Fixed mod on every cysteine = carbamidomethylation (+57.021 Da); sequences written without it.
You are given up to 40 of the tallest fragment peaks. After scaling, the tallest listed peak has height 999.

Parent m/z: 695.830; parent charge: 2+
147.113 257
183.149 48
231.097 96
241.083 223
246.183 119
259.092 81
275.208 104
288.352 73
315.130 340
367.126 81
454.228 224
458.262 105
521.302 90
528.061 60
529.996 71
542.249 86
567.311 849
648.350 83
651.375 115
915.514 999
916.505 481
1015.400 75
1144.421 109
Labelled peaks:
y1: 147.11
y2: 275.21
y8: 915.51
y8++: 458.26
b2: 259.09
b2-H2O: 241.08
a2: 231.10
PIDSE internal: 542.25
Peptide matches:
* EEGCPIDSEVKK: fairly high
Modified residues: only the fixed ones
Elemental formula: C57H95N15O23S
Intensity explained: 41%
From protein: Electron transfer flavoprotein-ubiquinone oxidoreductase (B9G79_13825, A0A1Z3NAT1)
Species: Bdellovibrio bacteriovorus

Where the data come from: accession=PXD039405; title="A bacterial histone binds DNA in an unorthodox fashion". The sample: organism: Bdellovibrio bacteriovorus; material: cells; extract: whole cell extract; method: Q Exactive, HCD, 120 min gradient. Cleavage enzyme: trypsin. Peptide fragmentation: HCD.